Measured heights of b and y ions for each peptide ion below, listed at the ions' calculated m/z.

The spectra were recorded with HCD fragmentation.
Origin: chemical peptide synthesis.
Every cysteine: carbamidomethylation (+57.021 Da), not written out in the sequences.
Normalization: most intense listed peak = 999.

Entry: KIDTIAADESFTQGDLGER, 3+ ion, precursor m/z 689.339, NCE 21
175.1190 60 y1
242.1863 20 b2
304.1616 50 y2
357.2133 40 b3
361.1830 210 y3
387.6907 110 y7^2
414.7267 10 b8^2
438.2145 300 y8^2
458.2609 20 b4
474.2671 130 y4
479.2480 50 b9^2
511.7487 130 y9^2
522.7640 120 b10^2
555.2647 60 y10^2
571.3450 160 b5
589.2940 160 y5
596.2982 60 b11^2
619.7860 20 y11^2
642.3821 120 b6
646.3155 999 y6
646.8221 210 b12^2
710.8514 70 b13^2
712.8181 20 y13^2
713.4192 160 b7
739.3621 80 b14^2
748.3366 50 y14^2
774.3741 629 y7
796.8755 70 b15^2
828.4462 80 b8
853.4176 30 b16^2
875.4218 559 y8
946.4496 10 b18^2
957.4888 120 b9
1022.4902 90 y9
1044.5208 210 b10
1109.5222 60 y10
1191.5892 180 b11
1292.6368 60 b12

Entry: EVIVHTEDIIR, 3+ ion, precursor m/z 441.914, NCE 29
175.1190 210 y1
201.1472 20 y3^2
229.1183 70 b2
288.2030 200 y2
401.2871 140 y3
441.2708 170 b4
442.2352 999 y7^2
491.7694 490 y8^2
516.3140 180 y4
548.3115 350 y9^2
645.3566 120 y5
746.4043 519 y6
883.4632 160 y7

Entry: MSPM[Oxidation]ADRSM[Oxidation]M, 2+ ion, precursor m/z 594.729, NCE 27
219.0798 40 b2
485.6932 999 y8^2
520.2039 10 b9^2
529.2092 70 y9^2
540.2269 10 y4
655.2538 20 y5
726.2909 70 y6
873.3263 40 y7
970.3791 100 y8
1057.4111 10 y9

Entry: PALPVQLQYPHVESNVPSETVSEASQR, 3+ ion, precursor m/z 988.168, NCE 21
169.0972 410 b2
175.1190 27 y1
282.1812 657 b3
379.2340 27 b4
390.2096 14 y3
461.2467 27 y4
478.3024 41 b5
595.7860 150 y11^2
606.3610 68 b6
622.8430 41 b11^2
672.3771 55 b12^2
677.3213 68 y6
719.4450 68 b7
736.8984 110 b13^2
776.3897 14 y7
780.4145 41 b14^2
837.4359 164 b15^2
847.5036 82 b8
877.4374 55 y8
886.9702 999 b16^2
935.4965 14 b17^2
976.9691 246 y18^2
979.0125 41 b18^2
1006.4800 27 y9
1010.5670 96 b9
1043.5338 27 b19^2
1058.5007 164 y19^2
1093.5120 41 y10
1094.0576 27 b20^2
1122.5300 110 y20^2
1143.5919 27 b21^2
1179.0720 110 y21^2
1190.5648 807 y11
1243.1013 96 y22^2
1289.6332 55 y12
1292.6355 41 y23^2
1341.1619 999 y24^2
1397.7040 55 y25^2
1403.6761 27 y13
1490.7081 55 y14
1619.7507 41 y15
1772.9330 41 b16

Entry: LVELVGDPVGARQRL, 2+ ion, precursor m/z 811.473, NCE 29
213.1598 40 b2
342.2024 70 b3
448.7749 999 y8^2
455.2864 50 b4
554.3548 20 b5
640.8753 50 y12^2
705.3966 10 y13^2
726.4033 50 b7
745.9255 20 b14^2
754.9308 240 y14^2
896.5425 110 y8
1068.5908 10 y10

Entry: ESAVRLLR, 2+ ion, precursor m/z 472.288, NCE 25
175.1190 500 y1
217.0819 40 b2
288.1190 40 b3
288.2030 70 y2
328.7319 20 y5^2
364.2505 40 y6^2
401.2871 120 y3
407.7665 999 y7^2
543.2885 30 b5
557.3882 10 y4
656.3726 20 b6
769.4567 210 b7

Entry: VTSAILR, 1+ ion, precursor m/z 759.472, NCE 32
175.1190 999 y1
201.1234 70 b2
288.2030 120 y2
359.1925 659 b4
401.2871 70 y3
472.2766 240 b5
585.3607 90 b6